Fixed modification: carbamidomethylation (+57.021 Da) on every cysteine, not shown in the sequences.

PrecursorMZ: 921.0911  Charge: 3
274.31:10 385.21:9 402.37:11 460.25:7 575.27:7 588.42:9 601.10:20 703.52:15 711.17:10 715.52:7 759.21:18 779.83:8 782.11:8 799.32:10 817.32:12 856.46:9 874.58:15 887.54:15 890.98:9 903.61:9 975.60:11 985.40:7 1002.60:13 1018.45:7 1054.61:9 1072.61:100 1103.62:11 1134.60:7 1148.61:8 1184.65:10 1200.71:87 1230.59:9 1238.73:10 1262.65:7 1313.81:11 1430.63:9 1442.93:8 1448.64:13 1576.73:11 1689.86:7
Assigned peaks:
mz,ion
274.31,y2
460.25,y4
575.27,y5
874.58,y8
975.60,y9
1072.61,y10
1442.93,y14
856.46,b8
1148.61,b10
1262.65,b11
1576.73,b15
1689.86,b16
1054.61,y10-H2O
1430.63,b14-NH3
715.52,b14-H2O²⁺
779.83,b15-H2O²⁺
Likeliest peptide: KTGSGFYDYENGGAEIPTDAIDADVR (80%); or TGSGFYDYENGGAEIPTDAIDADVRK (10%)
Different peptides fit this precursor.

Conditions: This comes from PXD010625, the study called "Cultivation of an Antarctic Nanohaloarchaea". Experimental condition: run type: fraction series; organism: Candidatus Nanohaloarchaeum antarcticus with Halorubrum lacusprofundi (enrichment co-culture); material: cells (whole cell protein extract); extract: SDS-PAGE gel slice, in-gel trypsin digest; fraction: gel slice 175-315 kDa. Enzymatic digestion was performed using trypsin. The data come from Orbitrap Fusion Lumos. Fragment tolerance: 0.5 m/z.